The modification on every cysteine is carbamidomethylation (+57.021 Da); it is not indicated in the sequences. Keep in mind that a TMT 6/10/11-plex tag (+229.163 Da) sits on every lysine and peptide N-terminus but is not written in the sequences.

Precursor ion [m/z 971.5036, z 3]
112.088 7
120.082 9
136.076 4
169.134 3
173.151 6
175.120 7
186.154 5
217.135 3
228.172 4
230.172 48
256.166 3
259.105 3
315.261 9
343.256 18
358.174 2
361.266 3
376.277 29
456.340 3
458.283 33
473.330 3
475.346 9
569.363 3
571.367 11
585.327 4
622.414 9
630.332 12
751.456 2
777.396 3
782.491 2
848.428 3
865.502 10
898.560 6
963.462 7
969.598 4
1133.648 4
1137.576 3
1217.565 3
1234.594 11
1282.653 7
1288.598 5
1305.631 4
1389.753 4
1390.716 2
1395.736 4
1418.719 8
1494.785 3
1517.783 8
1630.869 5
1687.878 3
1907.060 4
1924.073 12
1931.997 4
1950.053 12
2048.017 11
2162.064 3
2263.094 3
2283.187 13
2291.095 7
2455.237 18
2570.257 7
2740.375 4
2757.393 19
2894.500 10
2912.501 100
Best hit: LN[Deamidated]GDFADRDAIVLGGSTDNEFVK (secure)
PTMs: deamidation on N2; Monoisotopic mass: 2911.4969 Da; Mass error: -2.7 ppm; Bonds covered: 16 of 22; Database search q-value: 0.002; From protein: Alkyl hydroperoxide reductase C (H16_A1460, Q0KBM6); Protein positions: 67-89; Residues whose order the peaks leave open: G3-D4, A6-D7, R8-D9, G15-D18
Assignments: 112.088 [imm. R-NH3]; 120.082 [imm. F]; 230.172 [intact tag]; 315.261 [a1]; 343.256 [b1]; 376.277 [y1]; 458.283 [b2]; 475.346 [y2]; 622.414 [y3]; 630.332 [b4]; 751.456 [y4]; 777.396 [b5]; 865.502 [y5]; 963.462 [b7]; 1217.565 [b9-NH3]; 1234.594 [b9]; 1282.653 [y10]; 1288.598 [b10-NH3]; 1305.631 [b10]; 1390.716 [a11]; 1395.736 [y11]; 1418.719 [b11]; 1517.783 [b12]; 1630.869 [b13]; 1687.878 [b14]; 1950.053 [y16]; 2048.017 [b18]; 2162.064 [b19]; 2283.187 [y19]; 2291.095 [b20]; 2455.237 [y21]; 2570.257 [y22]; 2912.501 [prec]

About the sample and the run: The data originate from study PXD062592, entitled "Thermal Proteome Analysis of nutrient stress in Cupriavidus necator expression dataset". The origin of the sample is Cupriavidus necator H16. Experimental condition: strain: H16; material: cells. Protease: trypsin. Instrument = Q Exactive. The peak lists were processed by MaxQuant, which moves fragments of known charge to their 1+ m/z.